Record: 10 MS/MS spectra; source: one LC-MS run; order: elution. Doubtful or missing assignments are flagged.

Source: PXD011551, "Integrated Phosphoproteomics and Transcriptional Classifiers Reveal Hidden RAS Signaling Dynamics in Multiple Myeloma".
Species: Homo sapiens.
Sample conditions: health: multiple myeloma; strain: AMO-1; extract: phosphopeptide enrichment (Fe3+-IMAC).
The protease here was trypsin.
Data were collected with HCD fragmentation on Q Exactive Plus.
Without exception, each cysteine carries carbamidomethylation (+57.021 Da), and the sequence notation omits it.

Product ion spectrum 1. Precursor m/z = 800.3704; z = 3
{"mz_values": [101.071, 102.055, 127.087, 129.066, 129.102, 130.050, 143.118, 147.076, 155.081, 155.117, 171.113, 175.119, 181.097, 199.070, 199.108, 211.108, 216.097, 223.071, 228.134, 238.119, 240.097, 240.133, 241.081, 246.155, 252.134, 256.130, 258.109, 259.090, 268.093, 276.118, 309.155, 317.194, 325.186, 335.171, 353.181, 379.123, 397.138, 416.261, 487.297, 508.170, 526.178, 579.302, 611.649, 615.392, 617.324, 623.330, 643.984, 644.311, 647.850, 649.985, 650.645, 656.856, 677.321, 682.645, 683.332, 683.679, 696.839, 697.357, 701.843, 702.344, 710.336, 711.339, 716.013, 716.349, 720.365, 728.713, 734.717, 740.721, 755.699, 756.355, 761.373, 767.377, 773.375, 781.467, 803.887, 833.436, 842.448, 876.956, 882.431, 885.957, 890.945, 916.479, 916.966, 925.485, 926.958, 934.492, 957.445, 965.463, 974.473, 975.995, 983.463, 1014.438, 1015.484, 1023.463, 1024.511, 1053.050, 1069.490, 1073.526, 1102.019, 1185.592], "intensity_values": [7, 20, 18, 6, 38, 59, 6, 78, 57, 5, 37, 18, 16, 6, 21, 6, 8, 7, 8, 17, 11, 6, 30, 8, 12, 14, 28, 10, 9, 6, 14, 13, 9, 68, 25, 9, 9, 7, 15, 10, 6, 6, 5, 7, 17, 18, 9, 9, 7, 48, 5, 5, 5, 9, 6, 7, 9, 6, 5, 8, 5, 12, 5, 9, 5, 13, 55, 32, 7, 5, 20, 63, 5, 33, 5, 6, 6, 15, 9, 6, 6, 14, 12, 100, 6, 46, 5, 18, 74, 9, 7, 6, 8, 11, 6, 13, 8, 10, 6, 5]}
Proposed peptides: {"PGPTPSGTNVGSSGRS(ph)PS(ph)KAVAAR picked at isotope +1": "75%", "PGPTPSGTNVGSS(ph)GRSPS(ph)KAVAAR picked at isotope +1": "5%", "PGPTPSGTNVGS(ph)SGRSPS(ph)KAVAAR picked at isotope +1": "5%"}
From protein: Protein transport protein Sec61 subunit beta (SEC61B, P60468)
Location: 2-25
Taxon: Homo sapiens
Assignments, assuming the first:
127.087  a2
155.081  b2
175.119  y1
238.119  internal GPT-18
246.155  y2
252.134  b3
256.130  internal GPT
317.194  y3
325.186  a4
335.171  b4-18
353.181  b4
416.261  y4
487.297  y5
615.392  y6
677.321  b8-18
696.839  y14-98^2
711.339  b16-98^2
767.377  precursor-98^3
781.467  y8-98
882.431  y18-98^2
965.463  b11
974.473  y20-98^2
1023.463  y20^2
1073.526  y22-98^2

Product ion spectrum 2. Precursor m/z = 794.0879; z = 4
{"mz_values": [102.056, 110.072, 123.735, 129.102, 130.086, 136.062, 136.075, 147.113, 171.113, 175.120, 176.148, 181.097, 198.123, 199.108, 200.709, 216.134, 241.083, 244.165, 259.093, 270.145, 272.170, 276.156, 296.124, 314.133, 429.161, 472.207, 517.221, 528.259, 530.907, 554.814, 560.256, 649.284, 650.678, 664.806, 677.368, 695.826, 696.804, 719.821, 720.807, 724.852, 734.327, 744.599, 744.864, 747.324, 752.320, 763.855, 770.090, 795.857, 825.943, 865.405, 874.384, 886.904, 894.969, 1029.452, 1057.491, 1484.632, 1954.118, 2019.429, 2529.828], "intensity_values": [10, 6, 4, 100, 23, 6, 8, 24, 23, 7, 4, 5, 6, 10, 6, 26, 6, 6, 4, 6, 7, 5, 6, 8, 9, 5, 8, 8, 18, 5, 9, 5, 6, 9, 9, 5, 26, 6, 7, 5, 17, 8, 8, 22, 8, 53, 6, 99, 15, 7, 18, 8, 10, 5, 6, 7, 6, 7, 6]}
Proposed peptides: {"SKEGDVEEPTDDS(ph)LPTTGDAGGREPM(ox)EEK picked at isotope +1": "80%", "SKEGDVEEPT(ph)DDSLPTTGDAGGREPM(ox)EEK picked at isotope +1": "5%"}
From protein: General transcription factor 3C polypeptide 4 (GTF3C4, Q9UKN8)
Location: 640-668
Taxon: Homo sapiens
Assignments, assuming the first:
102.056  imm E
129.102  y1-18
130.086  y1-17
147.113  y1
198.123  b2-18
199.108  b2-17
216.134  b2
241.083  internal EE-18
259.093  internal EE
276.156  y2
296.124  internal PTD-18
314.133  internal PTD
429.161  internal PTDD
472.207  internal PTTGD
517.221  b5
528.259  y10-64^2
530.907  y15^3
560.256  y10^2
649.284  y5
664.806  y13-64^2
696.804  y13^2
747.324  y14^2
763.855  y15-64^2
795.857  y15^2
874.384  b8
886.904  y17-98^2
1484.632  b14-98

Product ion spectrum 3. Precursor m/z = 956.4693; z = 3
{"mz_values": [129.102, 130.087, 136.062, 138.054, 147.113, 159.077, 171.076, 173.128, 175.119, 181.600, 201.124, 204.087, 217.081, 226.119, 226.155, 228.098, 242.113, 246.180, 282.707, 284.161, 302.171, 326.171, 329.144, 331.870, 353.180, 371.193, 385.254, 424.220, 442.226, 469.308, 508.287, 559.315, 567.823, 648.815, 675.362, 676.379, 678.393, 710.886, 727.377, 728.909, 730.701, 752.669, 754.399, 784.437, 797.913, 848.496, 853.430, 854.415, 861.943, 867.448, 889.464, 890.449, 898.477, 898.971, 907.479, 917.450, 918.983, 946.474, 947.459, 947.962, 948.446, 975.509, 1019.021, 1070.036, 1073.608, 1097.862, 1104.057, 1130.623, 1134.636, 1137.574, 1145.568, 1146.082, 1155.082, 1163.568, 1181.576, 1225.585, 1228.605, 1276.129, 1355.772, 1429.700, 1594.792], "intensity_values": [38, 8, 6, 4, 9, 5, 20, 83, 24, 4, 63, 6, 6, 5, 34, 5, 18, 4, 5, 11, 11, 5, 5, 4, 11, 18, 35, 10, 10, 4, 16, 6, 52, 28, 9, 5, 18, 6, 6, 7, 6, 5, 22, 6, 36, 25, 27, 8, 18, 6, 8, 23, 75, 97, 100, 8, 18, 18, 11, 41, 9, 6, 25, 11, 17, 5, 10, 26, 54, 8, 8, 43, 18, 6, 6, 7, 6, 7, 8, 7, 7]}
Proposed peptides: {"SLTSATS(ph)TSNIQSSASQPPRPQQGQVK picked at isotope +2": "70%", "SLTSATST(ph)SNIQSSASQPPRPQQGQVK picked at isotope +2": "10%", "SLTS(ph)ATSTSNIQSSASQPPRPQQGQVK picked at isotope +2": "10%", "SLTSAT(ph)STSNIQSSASQPPRPQQGQVK picked at isotope +2": "5%"}
From protein: Nucleosome-remodeling factor subunit BPTF (BPTF, Q12830)
Location: 2246-2272
Taxon: Homo sapiens
Assignments, assuming the first:
129.102  y1-18
130.087  y1-17
147.113  y1
173.128  a2
201.124  b2
246.180  y2
284.161  b3-18
302.171  b3
371.193  b4-18
442.226  b5-18
559.315  y5
567.823  y10^2
675.362  y12^2
710.886  y13^2
754.399  y14^2
784.437  y7
797.913  y15^2
853.430  y16-17^2
861.943  y16^2
975.509  y18^2
1019.021  y19^2
1104.057  y21-98^2
1134.636  y10

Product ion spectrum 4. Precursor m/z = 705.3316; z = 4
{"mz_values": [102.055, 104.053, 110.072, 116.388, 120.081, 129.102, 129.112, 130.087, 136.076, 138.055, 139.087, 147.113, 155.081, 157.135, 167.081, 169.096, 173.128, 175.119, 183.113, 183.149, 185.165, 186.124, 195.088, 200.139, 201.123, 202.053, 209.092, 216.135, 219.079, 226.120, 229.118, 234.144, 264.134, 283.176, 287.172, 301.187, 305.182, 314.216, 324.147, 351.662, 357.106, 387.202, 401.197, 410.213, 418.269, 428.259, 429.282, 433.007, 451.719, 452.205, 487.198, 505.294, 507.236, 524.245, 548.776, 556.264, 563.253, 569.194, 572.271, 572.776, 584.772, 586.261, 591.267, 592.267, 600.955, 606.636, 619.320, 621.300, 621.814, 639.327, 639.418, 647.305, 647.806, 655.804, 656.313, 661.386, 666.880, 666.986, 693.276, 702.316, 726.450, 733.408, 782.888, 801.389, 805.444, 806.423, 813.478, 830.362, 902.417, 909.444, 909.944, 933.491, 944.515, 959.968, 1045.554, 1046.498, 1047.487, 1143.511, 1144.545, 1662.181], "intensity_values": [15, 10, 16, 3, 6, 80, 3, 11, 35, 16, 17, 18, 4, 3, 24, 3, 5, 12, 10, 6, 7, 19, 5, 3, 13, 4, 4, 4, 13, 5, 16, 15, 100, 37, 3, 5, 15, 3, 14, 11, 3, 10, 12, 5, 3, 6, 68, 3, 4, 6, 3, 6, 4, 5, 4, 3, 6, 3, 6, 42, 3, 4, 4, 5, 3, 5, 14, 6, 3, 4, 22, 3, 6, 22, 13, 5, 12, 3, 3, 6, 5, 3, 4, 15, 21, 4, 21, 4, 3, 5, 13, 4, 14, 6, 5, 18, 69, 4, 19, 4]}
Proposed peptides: {"SKGHYEVTGS(ph)DDETGKLQGSGVSLASK picked at isotope +1": "85%", "SKGHYEVTGSDDET(ph)GKLQGSGVSLASK picked at isotope +1": "10%"}
Matched intensity: 30%
From protein: Neuroblast differentiation-associated protein AHNAK (AHNAK, Q09666)
Location: 5832-5858
Taxon: Homo sapiens
Residues whose order the peaks leave open: S1-K2, G3-H4, Y5-E6, G9-E13, T14-L17, G19-S20, G21-V22
Assignments, assuming the first:
102.055  imm E
110.072  imm H
129.102  y1-18
130.087  y1-17
136.076  imm Y
147.113  y1
201.123  y4-17^2
216.135  b2
234.144  y2
287.172  y3-18
305.182  y3
351.662  b6^2
401.197  b7^2
410.213  b4
418.269  y4
451.719  b8^2
505.294  y5
661.386  y7
666.880  y14^2
702.316  b6
801.389  b7
805.444  y9
909.444  y19-98^2
909.944  y19-98^2+i
933.491  y10
959.968  y20-98^2
1143.511  b11-98

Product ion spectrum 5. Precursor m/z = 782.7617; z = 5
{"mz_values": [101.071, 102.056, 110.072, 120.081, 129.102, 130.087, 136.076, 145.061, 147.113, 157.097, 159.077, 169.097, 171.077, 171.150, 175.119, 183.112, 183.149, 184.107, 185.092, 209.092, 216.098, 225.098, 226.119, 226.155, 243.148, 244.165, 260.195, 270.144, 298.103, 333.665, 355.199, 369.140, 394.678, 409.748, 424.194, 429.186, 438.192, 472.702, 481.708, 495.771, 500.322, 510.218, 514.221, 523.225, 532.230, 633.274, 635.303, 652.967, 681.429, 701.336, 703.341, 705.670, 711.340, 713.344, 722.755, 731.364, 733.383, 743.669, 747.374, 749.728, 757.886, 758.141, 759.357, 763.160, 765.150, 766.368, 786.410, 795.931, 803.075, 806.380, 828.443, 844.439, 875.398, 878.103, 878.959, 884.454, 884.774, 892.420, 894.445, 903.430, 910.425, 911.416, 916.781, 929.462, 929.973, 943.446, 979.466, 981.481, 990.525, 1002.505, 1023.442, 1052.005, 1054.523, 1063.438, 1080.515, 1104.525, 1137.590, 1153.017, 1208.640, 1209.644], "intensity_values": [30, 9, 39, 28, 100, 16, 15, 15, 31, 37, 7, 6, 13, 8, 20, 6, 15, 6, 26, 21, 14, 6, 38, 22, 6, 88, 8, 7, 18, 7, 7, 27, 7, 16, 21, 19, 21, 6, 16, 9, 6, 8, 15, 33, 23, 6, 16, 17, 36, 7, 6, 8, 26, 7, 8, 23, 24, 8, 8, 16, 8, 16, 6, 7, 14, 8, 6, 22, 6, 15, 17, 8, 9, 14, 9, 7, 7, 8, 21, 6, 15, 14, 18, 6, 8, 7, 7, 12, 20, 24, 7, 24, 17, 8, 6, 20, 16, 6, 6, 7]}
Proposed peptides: {"SPQNSHSHSTPSSSVRPNS(ph)PS(ph)PTALAFGDHPIVQPK picked at isotope +1": "25%", "SPQNSHSHSTPS(ph)SSVRPNSPS(ph)PTALAFGDHPIVQPK picked at isotope +1": "5%", "SPQNSHSHST(ph)PSSSVRPNSPS(ph)PTALAFGDHPIVQPK picked at isotope +1": "5%", "SPQNSHSHSTPSS(ph)SVRPNSPS(ph)PTALAFGDHPIVQPK picked at isotope +1": "5%"}
Assignments, assuming the first:
101.071  imm Q
110.072  imm H
120.081  imm F
129.102  y1-18
130.087  y1-17
147.113  y1
157.097  a2
185.092  b2
226.155  y2-18
244.165  y2
270.144  internal PTA
355.199  y3-17
409.748  y7^2
429.186  b8-18^2
438.192  b8^2
472.702  b9-18^2
481.708  b9^2
495.771  y9^2
514.221  b5
523.225  b10-18^2
532.230  b10^2
633.274  b6-18
681.429  y6
765.150  y35^5
795.931  y15^2
878.959  y17-98^2
990.525  y9
1063.438  b10
1137.590  y10
1208.640  y11
1209.644  y11+i

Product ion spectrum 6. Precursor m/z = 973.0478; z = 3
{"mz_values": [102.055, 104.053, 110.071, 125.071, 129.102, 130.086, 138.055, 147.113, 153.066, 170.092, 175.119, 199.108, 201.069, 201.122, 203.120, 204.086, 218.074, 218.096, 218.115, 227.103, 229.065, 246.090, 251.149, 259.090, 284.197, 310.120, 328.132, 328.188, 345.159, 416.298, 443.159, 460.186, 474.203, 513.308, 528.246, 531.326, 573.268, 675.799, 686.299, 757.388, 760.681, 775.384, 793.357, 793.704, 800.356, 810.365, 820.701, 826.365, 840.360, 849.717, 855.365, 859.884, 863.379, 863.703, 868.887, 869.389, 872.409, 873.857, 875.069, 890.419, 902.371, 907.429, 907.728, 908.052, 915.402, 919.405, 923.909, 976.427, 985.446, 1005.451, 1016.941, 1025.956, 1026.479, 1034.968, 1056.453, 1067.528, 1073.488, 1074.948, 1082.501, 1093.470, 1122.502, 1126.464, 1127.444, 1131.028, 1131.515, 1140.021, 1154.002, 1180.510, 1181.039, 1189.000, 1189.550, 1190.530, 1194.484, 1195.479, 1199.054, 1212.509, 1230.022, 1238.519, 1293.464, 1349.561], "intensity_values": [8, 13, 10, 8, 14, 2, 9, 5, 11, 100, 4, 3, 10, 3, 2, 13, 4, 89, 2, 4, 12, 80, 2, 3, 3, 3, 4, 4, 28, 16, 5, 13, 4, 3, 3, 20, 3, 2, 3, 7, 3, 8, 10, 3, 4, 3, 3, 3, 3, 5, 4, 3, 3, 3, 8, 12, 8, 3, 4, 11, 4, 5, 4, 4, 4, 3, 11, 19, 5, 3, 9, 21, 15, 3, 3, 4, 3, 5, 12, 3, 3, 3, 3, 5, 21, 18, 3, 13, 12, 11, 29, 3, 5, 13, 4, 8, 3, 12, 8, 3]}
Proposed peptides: {"NMVDLVNTHHLHS(ph)S(ph)S(ph)DDEDDRLK": "45%", "NMVDLVNT(ph)HHLHS(ph)SS(ph)DDEDDRLK": "15%", "NMVDLVNT(ph)HHLHS(ph)S(ph)SDDEDDRLK": "15%", "NMVDLVNT(ph)HHLHSS(ph)S(ph)DDEDDRLK": "10%"}
From protein: Serine/threonine-protein phosphatase 6 regulatory subunit 1 (PPP6R1, Q9UPN7)
Location: 517-539
Taxon: Homo sapiens
Assignments, assuming the first:
102.055  imm E
104.053  imm M
110.071  imm H
129.102  y1-18
130.086  y1-17
147.113  y1
218.096  a2
229.065  b2-17
246.090  b2
328.132  b3-17
328.188  internal VDL
345.159  b3
416.298  y3
443.159  b4-17
460.186  b4
513.308  y4-18
531.326  y4
573.268  b5
757.388  y6-18
872.409  y7-18
890.419  y7
1005.451  y8

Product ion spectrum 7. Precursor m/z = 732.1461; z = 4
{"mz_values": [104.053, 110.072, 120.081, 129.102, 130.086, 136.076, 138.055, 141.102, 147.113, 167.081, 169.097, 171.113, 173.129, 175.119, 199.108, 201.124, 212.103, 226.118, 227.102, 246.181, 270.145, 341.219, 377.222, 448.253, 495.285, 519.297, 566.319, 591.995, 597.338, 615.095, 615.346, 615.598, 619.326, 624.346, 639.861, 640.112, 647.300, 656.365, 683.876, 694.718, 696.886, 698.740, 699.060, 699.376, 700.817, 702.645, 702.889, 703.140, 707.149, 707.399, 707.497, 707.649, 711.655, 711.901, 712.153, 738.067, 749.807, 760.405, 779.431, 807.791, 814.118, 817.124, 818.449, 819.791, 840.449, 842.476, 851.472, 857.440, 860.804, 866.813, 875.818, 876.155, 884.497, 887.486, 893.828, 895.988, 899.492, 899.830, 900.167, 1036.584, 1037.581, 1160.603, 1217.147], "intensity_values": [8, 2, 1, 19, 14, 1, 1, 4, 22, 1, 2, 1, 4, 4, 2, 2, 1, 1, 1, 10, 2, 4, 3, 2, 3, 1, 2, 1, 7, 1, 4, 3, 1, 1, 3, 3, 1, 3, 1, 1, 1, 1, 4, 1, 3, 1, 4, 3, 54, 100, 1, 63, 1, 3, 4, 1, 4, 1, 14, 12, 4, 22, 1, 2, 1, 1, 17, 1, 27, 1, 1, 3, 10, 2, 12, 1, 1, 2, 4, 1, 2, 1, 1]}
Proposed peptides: {"SLS(ph)VPNRPRPPQPPQRPPPPTGLMVK picked at isotope +2": "80%", "S(ph)LSVPNRPRPPQPPQRPPPPTGLMVK picked at isotope +2": "10%"}
From protein: Synaptojanin-2 (SYNJ2, O15056)
Location: 1095-1120
Taxon: Homo sapiens
Assignments, assuming the first:
104.053  imm M
129.102  y1-18
130.086  y1-17
147.113  y1
173.129  a2
201.124  b2
246.181  y2
270.145  b3-98
377.222  y3
495.285  b9-98^2
639.861  y23^4
640.112  y23^4+i
656.365  b12-98^2
707.149  precursor-98^4
707.399  precursor-98^4+i
707.649  precursor-98^4+2i
819.791  y22^3
842.476  y8
857.440  b15-18^2
1036.584  y10
1037.581  y10+i

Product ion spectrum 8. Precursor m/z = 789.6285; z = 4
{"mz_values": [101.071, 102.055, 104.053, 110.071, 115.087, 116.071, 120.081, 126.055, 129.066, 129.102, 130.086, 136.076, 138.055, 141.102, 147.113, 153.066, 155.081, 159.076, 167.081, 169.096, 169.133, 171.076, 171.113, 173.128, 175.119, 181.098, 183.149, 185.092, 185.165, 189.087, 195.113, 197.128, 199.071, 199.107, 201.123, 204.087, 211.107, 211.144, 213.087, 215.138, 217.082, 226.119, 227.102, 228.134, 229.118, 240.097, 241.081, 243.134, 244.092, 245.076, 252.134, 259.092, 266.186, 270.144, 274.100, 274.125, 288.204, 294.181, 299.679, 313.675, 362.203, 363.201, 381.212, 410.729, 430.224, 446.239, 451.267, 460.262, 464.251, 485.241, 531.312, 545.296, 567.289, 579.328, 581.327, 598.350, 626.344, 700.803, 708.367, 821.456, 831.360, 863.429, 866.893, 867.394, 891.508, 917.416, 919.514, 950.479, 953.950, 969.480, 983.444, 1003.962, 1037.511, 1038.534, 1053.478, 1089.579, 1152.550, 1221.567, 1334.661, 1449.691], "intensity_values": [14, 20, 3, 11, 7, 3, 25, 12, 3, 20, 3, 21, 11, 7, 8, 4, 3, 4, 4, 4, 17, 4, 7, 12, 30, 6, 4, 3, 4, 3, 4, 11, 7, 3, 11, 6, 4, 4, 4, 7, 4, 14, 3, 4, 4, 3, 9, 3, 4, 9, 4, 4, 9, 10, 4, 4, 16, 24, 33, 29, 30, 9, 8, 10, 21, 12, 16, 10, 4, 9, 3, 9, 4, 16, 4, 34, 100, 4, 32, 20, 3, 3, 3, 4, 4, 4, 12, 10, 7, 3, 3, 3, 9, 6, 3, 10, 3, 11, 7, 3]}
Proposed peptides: {"RICPVPPVSTVTGDENIS(ph)DSEIEQYLR picked at isotope +1": "40%", "RICPVPPVS(ph)TVTGDENISDSEIEQYLR picked at isotope +1": "40%", "RICPVPPVST(ph)VTGDENISDSEIEQYLR picked at isotope +1": "15%"}
From protein: Transcription factor IIIB 50 kDa subunit (BRF2, Q9HAW0)
Location: 368-394
Taxon: Homo sapiens
Assignments, assuming the first:
101.071  imm Q
102.055  imm E
136.076  imm Y
159.076  internal TG
169.133  internal PV-28
171.076  internal ST-18
173.128  internal TV-28
175.119  y1
189.087  internal ST
195.113  internal PP
197.128  internal PV
199.071  internal SE-18
201.123  internal TV
215.138  internal EI-28
217.082  internal SE
228.134  internal NI
243.134  internal EI
244.092  internal EN
245.076  internal DE
288.204  y2
294.181  internal PVP
313.675  b5^2
362.203  b6^2
381.212  internal PPVS
410.729  b7^2
430.224  b3
451.267  y3
460.262  b8^2
545.296  b10-18^2
579.328  y4
581.327  internal PPVSTV
598.350  a5
626.344  b5
708.367  y5
821.456  y6
919.514  b8
1089.579  b10-18
1152.550  y9
1221.567  y10-98
1334.661  y11-98

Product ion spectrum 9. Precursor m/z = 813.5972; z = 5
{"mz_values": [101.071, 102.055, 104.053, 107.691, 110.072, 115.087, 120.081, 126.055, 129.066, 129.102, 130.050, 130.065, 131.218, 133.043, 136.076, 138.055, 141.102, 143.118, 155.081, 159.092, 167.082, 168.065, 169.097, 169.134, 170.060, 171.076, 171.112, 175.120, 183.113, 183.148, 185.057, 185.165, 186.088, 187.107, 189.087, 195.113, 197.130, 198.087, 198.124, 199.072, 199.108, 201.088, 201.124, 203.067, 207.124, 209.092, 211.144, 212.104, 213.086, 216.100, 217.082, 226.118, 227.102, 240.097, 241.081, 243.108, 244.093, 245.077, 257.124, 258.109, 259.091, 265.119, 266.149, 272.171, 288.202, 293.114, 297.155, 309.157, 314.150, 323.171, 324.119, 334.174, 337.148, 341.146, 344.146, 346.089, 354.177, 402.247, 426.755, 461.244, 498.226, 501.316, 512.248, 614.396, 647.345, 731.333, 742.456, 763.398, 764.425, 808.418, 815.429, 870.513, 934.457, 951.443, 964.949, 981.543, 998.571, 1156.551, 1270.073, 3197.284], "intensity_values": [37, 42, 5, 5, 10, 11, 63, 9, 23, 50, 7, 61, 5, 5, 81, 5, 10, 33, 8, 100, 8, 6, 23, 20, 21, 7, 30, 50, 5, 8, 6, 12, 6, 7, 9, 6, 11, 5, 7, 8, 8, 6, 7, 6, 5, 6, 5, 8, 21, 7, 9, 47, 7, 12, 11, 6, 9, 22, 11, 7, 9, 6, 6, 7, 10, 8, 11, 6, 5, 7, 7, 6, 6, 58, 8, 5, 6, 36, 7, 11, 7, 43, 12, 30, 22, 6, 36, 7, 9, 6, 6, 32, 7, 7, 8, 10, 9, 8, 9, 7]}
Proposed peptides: {"VAYEGS(ph)DSEKGEGAEPLKVPVWEPQDWQQQLVNIR picked at isotope +2": "45%", "VAYEGSDS(ph)EKGEGAEPLKVPVWEPQDWQQQLVNIR picked at isotope +2": "40%"}
From protein: Endonuclease III-like protein 1 (NTHL1, P78549)
Location: 58-92
Taxon: Homo sapiens
Assignments, assuming the first:
101.071  imm Q
102.055  imm E
136.076  imm Y
143.118  a2
159.092  imm W
171.112  b2
175.120  y1
240.097  internal EGA-18
244.093  internal GEG
258.109  internal EGA
288.202  y2
334.174  b3
341.146  internal PQD
402.247  y3
501.316  y4
512.248  internal PVWE
614.396  y5
742.456  y6
870.513  y7
981.543  y8-17
998.571  y8

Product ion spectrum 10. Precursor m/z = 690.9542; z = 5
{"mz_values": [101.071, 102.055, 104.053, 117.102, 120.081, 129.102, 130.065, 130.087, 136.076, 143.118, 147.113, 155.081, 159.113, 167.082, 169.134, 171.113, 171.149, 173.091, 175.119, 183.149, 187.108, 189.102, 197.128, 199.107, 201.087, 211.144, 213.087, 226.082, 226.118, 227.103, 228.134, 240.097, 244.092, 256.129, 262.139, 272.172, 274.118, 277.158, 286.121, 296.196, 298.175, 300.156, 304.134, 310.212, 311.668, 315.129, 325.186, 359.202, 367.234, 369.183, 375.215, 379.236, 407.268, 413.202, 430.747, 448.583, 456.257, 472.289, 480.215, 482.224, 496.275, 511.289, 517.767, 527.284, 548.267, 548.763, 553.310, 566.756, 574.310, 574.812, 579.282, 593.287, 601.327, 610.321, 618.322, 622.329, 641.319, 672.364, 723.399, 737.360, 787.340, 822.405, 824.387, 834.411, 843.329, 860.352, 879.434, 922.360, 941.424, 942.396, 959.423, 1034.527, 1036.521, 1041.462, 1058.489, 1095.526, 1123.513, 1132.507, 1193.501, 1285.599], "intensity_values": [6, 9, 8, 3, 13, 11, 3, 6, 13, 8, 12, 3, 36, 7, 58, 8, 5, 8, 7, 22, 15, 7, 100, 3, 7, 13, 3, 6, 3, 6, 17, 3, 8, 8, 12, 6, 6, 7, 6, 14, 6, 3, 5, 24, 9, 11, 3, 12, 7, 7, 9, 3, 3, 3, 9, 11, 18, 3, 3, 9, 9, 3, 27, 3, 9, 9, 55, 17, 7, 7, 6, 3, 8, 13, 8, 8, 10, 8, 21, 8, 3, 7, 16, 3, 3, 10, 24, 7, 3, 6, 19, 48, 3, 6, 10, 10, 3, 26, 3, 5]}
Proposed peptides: {"ATMAQNENVVVQPVVAENIPVIPLSDS(ph)PPPSR picked at isotope +2": "99%"}
Matched intensity: 45%
From protein: NK-tumor recognition protein (NKTR, P30414)
Location: 587-618
Taxon: Homo sapiens
Residues whose order the peaks leave open: A1-T2, A4-N8, V11-Q12, P13-I22, P23-L24, S25-S27, P30-S31
Assignments:
101.071  imm Q
102.055  imm E
104.053  imm M
155.081  b2-18
173.091  b2
175.119  y1
277.158  y5^2
286.121  b3-18
296.196  internal PVV
298.175  internal PLS
300.156  internal VAE
304.134  b3
310.212  internal IPV
311.668  y6-98^2
315.129  internal AEN
325.186  internal VQP
359.202  y3
367.234  internal PVVA
369.183  y7-98^2
413.202  internal PLSD
456.257  y4
496.275  internal PVVAE
517.767  y10-98^2
553.310  y5
566.756  y10^2
574.310  y11-98^2
574.812  y11-98^2+i
610.321  internal PVVAEN
622.329  y6-98
672.364  y13-98^2
737.360  y7-98
824.387  y8-98
843.329  b8-17
860.352  b8
922.360  y8
941.424  b9-18
942.396  b9-17
959.423  b9
1034.527  y10-98
1041.462  b10-17
1058.489  b10
1132.507  y10
1285.599  b12